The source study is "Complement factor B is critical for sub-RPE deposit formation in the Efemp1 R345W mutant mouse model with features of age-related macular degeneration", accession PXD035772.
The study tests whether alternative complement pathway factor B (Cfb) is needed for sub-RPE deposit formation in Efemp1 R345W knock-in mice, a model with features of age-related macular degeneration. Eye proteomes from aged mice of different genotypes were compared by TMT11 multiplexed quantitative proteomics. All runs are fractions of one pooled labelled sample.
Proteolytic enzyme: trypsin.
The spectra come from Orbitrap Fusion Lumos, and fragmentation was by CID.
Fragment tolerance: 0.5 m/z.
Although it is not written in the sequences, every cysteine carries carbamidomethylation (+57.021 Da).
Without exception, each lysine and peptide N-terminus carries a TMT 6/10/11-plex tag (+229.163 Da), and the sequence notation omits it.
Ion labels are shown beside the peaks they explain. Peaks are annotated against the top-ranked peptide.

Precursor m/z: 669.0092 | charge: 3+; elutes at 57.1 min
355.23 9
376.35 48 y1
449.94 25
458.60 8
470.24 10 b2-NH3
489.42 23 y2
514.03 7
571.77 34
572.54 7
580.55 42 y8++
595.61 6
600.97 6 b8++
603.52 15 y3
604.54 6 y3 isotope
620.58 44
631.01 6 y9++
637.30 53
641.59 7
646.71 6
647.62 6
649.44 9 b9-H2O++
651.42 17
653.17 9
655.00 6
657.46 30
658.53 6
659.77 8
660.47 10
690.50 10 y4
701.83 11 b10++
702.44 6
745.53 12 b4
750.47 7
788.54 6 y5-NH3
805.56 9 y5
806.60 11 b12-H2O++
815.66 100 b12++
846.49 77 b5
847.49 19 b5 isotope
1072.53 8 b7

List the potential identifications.
QEEETPEQDSNLK
Match confidence: 0.99

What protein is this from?
MKIAA3013 protein (Scaf11, Q6ZPE9), residues 1217 to 1229.